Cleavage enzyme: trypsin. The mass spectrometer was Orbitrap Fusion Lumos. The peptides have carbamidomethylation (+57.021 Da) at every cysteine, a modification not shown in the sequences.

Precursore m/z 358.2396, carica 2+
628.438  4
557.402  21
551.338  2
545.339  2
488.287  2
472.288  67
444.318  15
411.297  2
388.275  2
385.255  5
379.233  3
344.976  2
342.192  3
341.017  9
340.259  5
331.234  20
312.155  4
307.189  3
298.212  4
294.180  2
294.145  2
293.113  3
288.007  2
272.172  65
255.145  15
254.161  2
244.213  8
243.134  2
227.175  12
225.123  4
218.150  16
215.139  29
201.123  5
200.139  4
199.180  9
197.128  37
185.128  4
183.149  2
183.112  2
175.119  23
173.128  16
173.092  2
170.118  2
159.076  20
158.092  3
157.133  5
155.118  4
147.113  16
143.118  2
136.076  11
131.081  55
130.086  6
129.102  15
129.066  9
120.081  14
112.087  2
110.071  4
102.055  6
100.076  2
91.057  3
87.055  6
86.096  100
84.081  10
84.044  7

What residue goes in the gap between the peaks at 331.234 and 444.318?
The residue matching the gap of 113.084 is leucine or isoleucine (L/I), residue mass 113.084.

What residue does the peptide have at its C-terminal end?
Lysine, symbol K.

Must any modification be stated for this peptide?
The answer is no.

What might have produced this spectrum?
SALILAK
P(correct): 0.99

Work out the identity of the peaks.
y1 147.113 | y2 218.150 | y3 331.234 | y4 444.318 | y5 557.402 | y6 628.438 | b2 159.076 | y1-H2O 129.102 | y1-NH3 130.086 | y2-H2O 200.139 | y2-NH3 201.123 | a2 131.081 | int. ALI 298.212 | int. LIL 340.259 | int. ALIL 411.297 | imm K-NH3 84.081 | imm L/I 86.096

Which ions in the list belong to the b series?
b2.

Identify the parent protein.
E2 ubiquitin-conjugating enzyme (EHI_048700, C4M2Y3), residues 5 to 11.

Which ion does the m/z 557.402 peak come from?
Assignment for m/z 557.402: y5, i.e. the last 5 residues (LILAK), charge 1+.

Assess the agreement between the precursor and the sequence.
The expected m/z is 358.2393, making the error +0.9 ppm.